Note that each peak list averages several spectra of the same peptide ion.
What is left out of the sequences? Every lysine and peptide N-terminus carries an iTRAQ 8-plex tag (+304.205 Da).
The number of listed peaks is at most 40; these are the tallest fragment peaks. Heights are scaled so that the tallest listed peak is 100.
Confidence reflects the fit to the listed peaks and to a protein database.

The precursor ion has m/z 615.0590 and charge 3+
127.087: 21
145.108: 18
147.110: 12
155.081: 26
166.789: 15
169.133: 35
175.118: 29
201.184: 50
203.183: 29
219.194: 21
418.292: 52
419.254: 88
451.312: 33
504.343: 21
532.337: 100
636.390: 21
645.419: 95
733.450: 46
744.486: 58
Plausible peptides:
  NILVIGPVPGQK, probability 0.99
Molecular formula: C71[13C]14H147N21[15N]2O21 | Monoisotopic mass: 1842.1552 Da | Intensity explained: 66% | Cleavages seen: 7 of 11 | From protein: Cytochrome f (petA, P56771) | Residues: 146-157
Assigned peaks: int. GP-CO 127.087, int. GP 155.081, b(1) 419.254, y(1) 451.312, a(2) 504.343, b(2) 532.337, y(3) 636.390, b(3) 645.419, y(4) 733.450, b(4) 744.486

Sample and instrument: The sample analysed here came from Arabidopsis thaliana. The spectra were recorded with HCD fragmentation.